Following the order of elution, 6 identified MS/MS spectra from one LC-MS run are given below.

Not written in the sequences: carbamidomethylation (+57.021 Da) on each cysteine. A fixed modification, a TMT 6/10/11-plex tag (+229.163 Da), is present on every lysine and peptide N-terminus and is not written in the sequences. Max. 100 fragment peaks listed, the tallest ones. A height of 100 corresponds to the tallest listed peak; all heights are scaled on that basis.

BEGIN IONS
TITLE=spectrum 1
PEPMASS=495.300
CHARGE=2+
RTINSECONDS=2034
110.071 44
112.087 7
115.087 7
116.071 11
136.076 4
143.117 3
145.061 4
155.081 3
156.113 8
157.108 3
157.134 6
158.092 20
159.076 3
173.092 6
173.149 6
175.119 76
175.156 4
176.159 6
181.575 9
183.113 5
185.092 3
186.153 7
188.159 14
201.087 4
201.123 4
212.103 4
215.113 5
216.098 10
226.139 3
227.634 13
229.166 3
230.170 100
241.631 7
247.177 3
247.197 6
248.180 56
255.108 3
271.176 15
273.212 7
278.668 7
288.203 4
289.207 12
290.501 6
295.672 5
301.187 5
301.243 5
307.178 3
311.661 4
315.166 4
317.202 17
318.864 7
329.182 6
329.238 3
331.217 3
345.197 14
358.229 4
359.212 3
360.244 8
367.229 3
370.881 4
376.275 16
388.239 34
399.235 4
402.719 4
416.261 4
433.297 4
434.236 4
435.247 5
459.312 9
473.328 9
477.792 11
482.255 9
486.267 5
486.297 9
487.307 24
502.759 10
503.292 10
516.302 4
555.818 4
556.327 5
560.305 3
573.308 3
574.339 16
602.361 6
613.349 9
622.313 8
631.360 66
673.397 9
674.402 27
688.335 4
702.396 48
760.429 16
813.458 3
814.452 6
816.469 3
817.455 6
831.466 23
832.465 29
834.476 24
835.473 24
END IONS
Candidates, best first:
1. SAVSGAIR: 0.99
Chemical formula: C39[13C]4H77N12[15N]O13
Monoisotopic mass: 988.5868 Da
Cleavages seen: 7 of 7
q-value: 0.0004
Order not fixed by the main ion series: none
Peak labels: R-NH3 immonium 112.087; y1-H2O 157.108; y1-NH3 158.092; y1 175.119; internal SGA 216.098; whole tag 230.170; y2-NH3 271.176; y2 288.203; a1 289.207; internal AVSG 315.166; b1 317.202; internal SGAI 329.182; a2 360.244; b2 388.239; y4-NH3 399.235; y4 416.261; a3 459.312; y5-NH3 486.267; precursor-H2O^2 486.297; b3 487.307; y5 503.292; b4-H2O 556.327; b4 574.339; y6 602.361; b5-H2O 613.349; b5 631.360; y7 673.397; a6 674.402; b6 702.396

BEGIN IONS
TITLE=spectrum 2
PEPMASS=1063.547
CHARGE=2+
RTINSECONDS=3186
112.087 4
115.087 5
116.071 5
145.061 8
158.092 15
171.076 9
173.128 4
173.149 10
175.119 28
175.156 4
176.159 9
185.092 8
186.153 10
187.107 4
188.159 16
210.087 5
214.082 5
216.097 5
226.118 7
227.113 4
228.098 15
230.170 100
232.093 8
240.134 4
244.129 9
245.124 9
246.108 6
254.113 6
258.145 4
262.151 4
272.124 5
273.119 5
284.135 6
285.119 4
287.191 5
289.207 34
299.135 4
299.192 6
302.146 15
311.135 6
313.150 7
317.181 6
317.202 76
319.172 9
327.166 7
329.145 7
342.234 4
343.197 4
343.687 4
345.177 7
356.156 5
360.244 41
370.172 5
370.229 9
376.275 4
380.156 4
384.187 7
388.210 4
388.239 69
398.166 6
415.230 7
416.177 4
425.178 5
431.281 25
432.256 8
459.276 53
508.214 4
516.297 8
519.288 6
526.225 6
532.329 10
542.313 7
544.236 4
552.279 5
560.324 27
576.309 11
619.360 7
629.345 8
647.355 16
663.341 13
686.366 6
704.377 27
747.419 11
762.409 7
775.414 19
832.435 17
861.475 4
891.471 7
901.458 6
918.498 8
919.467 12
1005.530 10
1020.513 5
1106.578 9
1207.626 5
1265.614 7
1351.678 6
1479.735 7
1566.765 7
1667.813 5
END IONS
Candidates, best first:
1. SAATSGAGSTTSGVVSGSLGSR: 0.99
Chemical formula: C82[13C]4H149N26[15N]O35
Monoisotopic mass: 2125.0814 Da
Cleavages seen: 21 of 21
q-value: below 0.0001
Source protein: E3 ubiquitin-protein ligase HUWE1 (Huwe1, Q7TMY8)
Order not fixed by the main ion series: none
Peak labels: R-NH3 immonium 112.087; internal SG 145.061; y1-NH3 158.092; y1 175.119; internal VS 187.107; internal SGS-H2O 214.082; internal SGA 216.097; internal AAT-H2O 226.118; internal TSG-H2O 228.098; whole tag 230.170; internal SGS 232.093; internal GSL-H2O 240.134; internal AAT 244.129; y2-NH3 245.124; internal TSG 246.108; internal GSL 258.145; y2 262.151; internal SGAG 273.119; a1 289.207; y3-NH3 302.146; b1 317.202; y3 319.172; internal SGVV 343.197; internal TSGV 345.177; a2 360.244; b2-H2O 370.229; b2 388.239; y4-NH3 415.230; a3 431.281; y4 432.256; b3 459.276; y5 519.288; a4 532.329; b4-H2O 542.313; b4 560.324; y6 576.309; a5 619.360; b5-H2O 629.345; b5 647.355; y7 663.341; b6-H2O 686.366; b6 704.377; a7 747.419; y8 762.409; b7 775.414; b8 832.435; y9 861.475; a9 891.471; b9-H2O 901.458; y10 918.498; b9 919.467; y11 1005.530; b10 1020.513; y12 1106.578; y13 1207.626; b13 1265.614; y15 1351.678; y17 1479.735; y18 1566.765; y19 1667.813

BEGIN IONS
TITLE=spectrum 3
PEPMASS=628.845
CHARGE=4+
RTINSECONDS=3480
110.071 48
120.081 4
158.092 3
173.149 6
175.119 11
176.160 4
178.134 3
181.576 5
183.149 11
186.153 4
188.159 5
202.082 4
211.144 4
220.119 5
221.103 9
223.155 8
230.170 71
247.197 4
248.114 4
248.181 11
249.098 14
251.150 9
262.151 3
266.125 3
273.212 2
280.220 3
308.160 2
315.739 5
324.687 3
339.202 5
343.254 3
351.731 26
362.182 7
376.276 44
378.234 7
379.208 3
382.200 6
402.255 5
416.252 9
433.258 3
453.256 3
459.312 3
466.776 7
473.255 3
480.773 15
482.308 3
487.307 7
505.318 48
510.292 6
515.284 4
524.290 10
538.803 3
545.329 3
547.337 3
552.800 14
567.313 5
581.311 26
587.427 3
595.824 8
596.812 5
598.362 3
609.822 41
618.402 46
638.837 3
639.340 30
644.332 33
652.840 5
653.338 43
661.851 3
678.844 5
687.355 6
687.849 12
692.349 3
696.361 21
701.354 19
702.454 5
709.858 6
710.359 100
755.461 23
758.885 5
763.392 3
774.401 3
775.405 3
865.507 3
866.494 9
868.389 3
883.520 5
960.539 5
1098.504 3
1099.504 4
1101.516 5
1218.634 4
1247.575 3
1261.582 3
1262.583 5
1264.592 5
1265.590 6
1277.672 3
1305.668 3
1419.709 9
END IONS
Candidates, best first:
1. KDEESGGGSNPLQHLEK: 0.99
Chemical formula: C99[13C]12H181N26[15N]3O36
Monoisotopic mass: 2511.3538 Da
Cleavages seen: 16 of 16
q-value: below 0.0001
Source protein: Coatomer subunit gamma-1 (Copg1, Q9QZE5)
Order not fixed by the main ion series: none
Peak labels: H immonium 110.071; internal PL-CO 183.149; internal SN 202.082; internal PL 211.144; internal HL-CO 223.155; whole tag 230.170; internal HL 251.150; internal QH 266.125; internal PLQ 339.202; b2^2 351.731; y1 376.276; y4^2 378.234; internal LQH 379.208; b3^2 416.252; y5-H2O^2 433.258; b4^2 480.773; y2-H2O 487.307; y2 505.318; b5-H2O^2 515.284; b5^2 524.290; y7^2 547.337; b6^2 552.800; b7^2 581.311; b1 587.427; b8^2 609.822; y3 618.402; b9-H2O^2 644.332; b9^2 653.338; b10-H2O^2 701.354; b2 702.454; b10^2 710.359; y4 755.461; b11^2 758.885; y5-H2O 865.507; y5-NH3 866.494; y5 883.520; b4 960.539; b8 1218.634; a9 1277.672; b9 1305.668; b10 1419.709

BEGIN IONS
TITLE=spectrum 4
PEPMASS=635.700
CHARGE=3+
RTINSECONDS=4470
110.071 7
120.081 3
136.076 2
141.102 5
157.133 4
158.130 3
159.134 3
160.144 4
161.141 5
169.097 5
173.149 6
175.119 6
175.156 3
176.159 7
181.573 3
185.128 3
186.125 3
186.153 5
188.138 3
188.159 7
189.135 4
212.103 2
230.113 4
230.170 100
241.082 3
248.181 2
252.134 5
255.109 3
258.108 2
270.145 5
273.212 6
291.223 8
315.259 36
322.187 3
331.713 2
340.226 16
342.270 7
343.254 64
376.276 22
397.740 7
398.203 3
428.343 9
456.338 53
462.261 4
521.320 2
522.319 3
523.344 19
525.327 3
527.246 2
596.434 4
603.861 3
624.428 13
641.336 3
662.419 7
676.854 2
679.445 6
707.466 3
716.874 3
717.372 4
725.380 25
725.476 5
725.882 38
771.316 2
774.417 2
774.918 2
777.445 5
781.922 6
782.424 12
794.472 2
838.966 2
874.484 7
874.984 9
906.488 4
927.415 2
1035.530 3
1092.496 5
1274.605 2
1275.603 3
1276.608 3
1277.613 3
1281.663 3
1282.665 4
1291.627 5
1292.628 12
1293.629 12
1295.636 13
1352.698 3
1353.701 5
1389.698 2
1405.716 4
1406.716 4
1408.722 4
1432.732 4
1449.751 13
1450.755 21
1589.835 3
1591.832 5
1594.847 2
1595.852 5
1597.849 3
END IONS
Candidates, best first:
1. IIPATQEEDRFK: 0.99
Chemical formula: C80[13C]8H143N19[15N]2O25
Monoisotopic mass: 1904.0773 Da
Cleavages seen: 10 of 11
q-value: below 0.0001
Source protein: MAGUK p55 subfamily member 3 (Mpp3, O88910)
Order not fixed by the main ion series: Q6-E7
Peak labels: F immonium 120.081; internal PA-CO 141.102; internal PA 169.097; internal TQ-H2O 212.103; internal TQ 230.113; whole tag 230.170; internal PAT-H2O 252.134; internal QE 258.108; internal PAT 270.145; a1 315.259; y3-NH3^2 331.713; y3^2 340.226; b1 343.254; y1 376.276; y4^2 397.740; internal PATQ 398.203; a2 428.343; b2 456.338; y5^2 462.261; y2 523.344; internal PATQE 527.246; a4 596.434; b4 624.428; y8^2 641.336; y3-NH3 662.419; y9^2 676.854; y3 679.445; b5-H2O 707.466; y10-NH3^2 716.874; y10-NH3^2 isotope 717.372; y10^2 725.380; b5 725.476; y10^2 isotope 725.882; y4-NH3 777.445; y11^2 781.922; y4 794.472; y5-NH3 906.488; y6-NH3 1035.530; y8 1281.663; y8 isotope 1282.665; y9 1352.698; y9 isotope 1353.701; y10-NH3 1432.732; y10 1449.751; y10 isotope 1450.755

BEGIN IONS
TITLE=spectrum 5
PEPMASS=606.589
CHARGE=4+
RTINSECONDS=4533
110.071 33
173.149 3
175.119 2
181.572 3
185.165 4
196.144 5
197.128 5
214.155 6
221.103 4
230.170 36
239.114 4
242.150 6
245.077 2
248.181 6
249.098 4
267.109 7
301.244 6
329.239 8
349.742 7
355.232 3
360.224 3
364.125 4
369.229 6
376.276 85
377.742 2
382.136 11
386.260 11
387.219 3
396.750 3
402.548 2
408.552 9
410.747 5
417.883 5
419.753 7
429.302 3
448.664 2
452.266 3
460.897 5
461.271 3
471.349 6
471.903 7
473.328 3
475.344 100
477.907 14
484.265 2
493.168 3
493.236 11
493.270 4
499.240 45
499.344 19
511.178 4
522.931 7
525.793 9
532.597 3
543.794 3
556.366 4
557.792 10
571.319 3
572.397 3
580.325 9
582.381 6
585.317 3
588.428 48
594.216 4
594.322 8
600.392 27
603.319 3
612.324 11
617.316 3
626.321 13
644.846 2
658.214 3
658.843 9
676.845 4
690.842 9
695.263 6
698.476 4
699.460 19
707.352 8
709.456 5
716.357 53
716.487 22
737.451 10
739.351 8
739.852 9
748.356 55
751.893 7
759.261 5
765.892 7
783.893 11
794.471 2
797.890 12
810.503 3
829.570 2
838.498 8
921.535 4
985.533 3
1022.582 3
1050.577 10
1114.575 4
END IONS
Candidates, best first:
1. VGLTHTM(+15.99)EHEDVIQIVK: 0.99
Chemical formula: C101[13C]8H181N25[15N]2O32S
Monoisotopic mass: 2422.3296 Da
Cleavages seen: 16 of 16
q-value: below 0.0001
Source protein: Developmentally-regulated GTP-binding protein 2 (Drg2, Q9QXB9)
Order not fixed by the main ion series: none
Peak labels: H immonium 110.071; internal IQ-CO 214.155; internal TH-H2O 221.103; whole tag 230.170; internal TH 239.114; internal IQ 242.150; internal ED 245.077; internal EH-H2O 249.098; internal EH 267.109; a1 301.244; b1 329.239; internal IQI 355.232; b5-H2O^2 360.224; internal HED-H2O 364.125; b5^2 369.229; y1 376.276; internal HED 382.136; b2 386.260; b6-H2O^2 410.747; b9^3 417.883; b6^2 419.753; b10^3 460.897; a3 471.349; y2 475.344; b7-H2O^2 484.265; b7^2 493.270; b11^3 499.240; b3 499.344; internal EHED 511.178; b8^2 557.792; a4 572.397; b4-H2O 582.381; y3 588.428; b4 600.392; b9-H2O^2 617.316; b9^2 626.321; b10^2 690.842; y4-H2O 698.476; y4-NH3 699.460; a5 709.456; y4 716.487; b5 737.451; b11-H2O^2 739.351; b11-H2O^2 isotope 739.852; b11^2 748.356; b12^2 797.890; a6 810.503; y5 829.570; b6 838.498; b7-CH4SO 921.535; b7 985.533; b8-CH4SO 1050.577; b8 1114.575

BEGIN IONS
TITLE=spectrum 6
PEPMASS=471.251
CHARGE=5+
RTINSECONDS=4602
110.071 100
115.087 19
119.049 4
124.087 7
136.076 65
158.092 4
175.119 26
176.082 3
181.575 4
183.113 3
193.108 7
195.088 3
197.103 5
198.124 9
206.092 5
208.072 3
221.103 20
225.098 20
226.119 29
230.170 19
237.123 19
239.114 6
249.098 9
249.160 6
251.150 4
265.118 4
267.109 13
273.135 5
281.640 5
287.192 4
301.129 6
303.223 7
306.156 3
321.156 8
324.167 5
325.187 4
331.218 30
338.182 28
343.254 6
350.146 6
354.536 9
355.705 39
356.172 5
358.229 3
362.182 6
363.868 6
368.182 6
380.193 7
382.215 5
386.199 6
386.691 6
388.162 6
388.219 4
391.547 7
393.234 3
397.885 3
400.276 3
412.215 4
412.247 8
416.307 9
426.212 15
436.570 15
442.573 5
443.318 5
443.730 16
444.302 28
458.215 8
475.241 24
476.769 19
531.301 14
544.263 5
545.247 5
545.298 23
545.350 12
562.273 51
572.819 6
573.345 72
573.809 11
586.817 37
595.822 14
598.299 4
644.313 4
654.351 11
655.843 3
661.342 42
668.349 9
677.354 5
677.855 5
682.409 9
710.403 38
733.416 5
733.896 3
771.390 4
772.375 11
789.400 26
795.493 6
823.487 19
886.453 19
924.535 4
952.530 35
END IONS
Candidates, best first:
1. TLEHLEHTYLPQVSHYR: 0.99
Chemical formula: C104[13C]4H163N28[15N]O30
Monoisotopic mass: 2351.2225 Da
Cleavages seen: 16 of 16
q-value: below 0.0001
Source protein: Exocyst complex component 6B (Exoc6b, A6H5Z3)
Order not fixed by the main ion series: none
Peak labels: H immonium 110.071; Y immonium 136.076; y1-NH3 158.092; y1 175.119; internal SH-CO 197.103; internal PQ-CO 198.124; internal HT-H2O 221.103; internal SH 225.098; internal PQ 226.119; whole tag 230.170; internal TY-CO 237.123; internal HT 239.114; internal EH-H2O 249.098; internal HL 251.150; internal TY 265.118; internal EH 267.109; internal HY-CO 273.135; y4^2 281.640; internal HY 301.129; a1 303.223; internal VSH-H2O 306.156; y2-NH3 321.156; internal VSH 324.167; internal PQV 325.187; b1 331.218; y2 338.182; b4^2 355.705; internal LEH-H2O 362.182; b7^3 363.868; internal LEH 380.193; y6-H2O^2 386.199; y6-NH3^2 386.691; internal SHY 388.162; b5^2 412.247; a2 416.307; y7^2 443.730; b2 444.302; y3-NH3 458.215; y3 475.241; b6^2 476.769; y4-H2O 544.263; y4-NH3 545.247; b7^2 545.298; a3 545.350; y4 562.273; b3 573.345; b8-H2O^2 586.817; b8^2 595.822; y5-NH3 644.313; y5 661.342; b9-H2O^2 668.349; b9^2 677.354; b9^2 isotope 677.855; a4 682.409; b4 710.403; b10^2 733.896; y6-H2O 771.390; y6-NH3 772.375; y6 789.400; a5 795.493; b5 823.487; y7 886.453; a6 924.535; b6 952.530

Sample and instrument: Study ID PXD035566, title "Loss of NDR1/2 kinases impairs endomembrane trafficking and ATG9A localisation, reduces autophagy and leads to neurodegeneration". Material from Mus musculus was analysed. Sample conditions: strain: C57BL/6J background; material: hippocampus; time: postnatal day 20; extract: total proteome (phospho-enrichment flow-through), high-pH reversed-phase fraction; tmt mix: 5 control and 5 Ndr1/2 double knockout hippocampi; fraction: high-pH fraction 4. Cleaved with trypsin. Recorded with HCD fragmentation (instrument: Orbitrap Eclipse).